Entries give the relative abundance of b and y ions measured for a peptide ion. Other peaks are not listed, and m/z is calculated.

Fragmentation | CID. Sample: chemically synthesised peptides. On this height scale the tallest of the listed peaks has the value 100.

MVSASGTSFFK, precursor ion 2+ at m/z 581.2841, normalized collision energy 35
- 231.116=20 "b(2)"
- 294.181=5 "y(2)"
- 318.148=6 "b(3)"
- 389.185=3 "b(4)"
- 441.250=4 "y(3)"
- 466.230=3 "y(9)^2+"
- 476.217=6 "b(5)"
- 515.764=4 "y(10)^2+"
- 528.282=6 "y(4)"
- 533.239=2 "b(6)"
- 629.329=4 "y(5)"
- 634.286=2 "b(7)"
- 686.351=19 "y(6)"
- 721.319=2 "b(8)"
- 773.383=25 "y(7)"
- 844.420=11 "y(8)"
- 868.387=3 "b(9)"
- 931.452=100 "y(9)"
- 1015.455=4 "b(10)"
- 1030.520=4 "y(10)"

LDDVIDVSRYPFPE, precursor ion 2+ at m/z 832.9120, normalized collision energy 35
- 245.113=77 "y(2)"
- 344.145=10 "b(3)"
- 392.182=8 "y(3)"
- 443.214=18 "b(4)"
- 489.234=35 "y(4)"
- 556.298=10 "b(5)"
- 637.325=10 "b(11)^2+"
- 652.298=58 "y(5)"
- 661.343=5 "y(11)^2+"
- 671.325=12 "b(6)"
- 710.859=32 "b(12)^2+"
- 759.385=50 "b(13)^2+"
- 770.393=30 "b(7)"
- 776.370=5 "y(13)^2+"
- 808.399=27 "y(6)"
- 857.425=8 "b(8)"
- 895.431=90 "y(7)"
- 994.499=22 "y(8)"
- 1013.526=58 "b(9)"
- 1109.526=52 "y(9)"
- 1176.589=98 "b(10)"
- 1222.610=27 "y(10)"
- 1273.642=5 "b(11)"
- 1321.679=5 "y(11)"
- 1420.711=100 "b(12)"

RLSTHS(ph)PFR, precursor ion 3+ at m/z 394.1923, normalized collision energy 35
- 175.119=2 "y(1)"
- 270.192=1 "b(2)"
- 298.169=5 "b(5)^2+"
- 322.187=2 "y(2)"
- 362.152=100 "y(5)^2+"
- 381.668=11 "b(6)^2+"
- 419.240=19 "y(3)"
- 458.272=5 "b(4)"
- 503.729=2 "b(8)^2+"
- 512.734=2 "y(8)^2+"
- 586.238=3 "y(4)"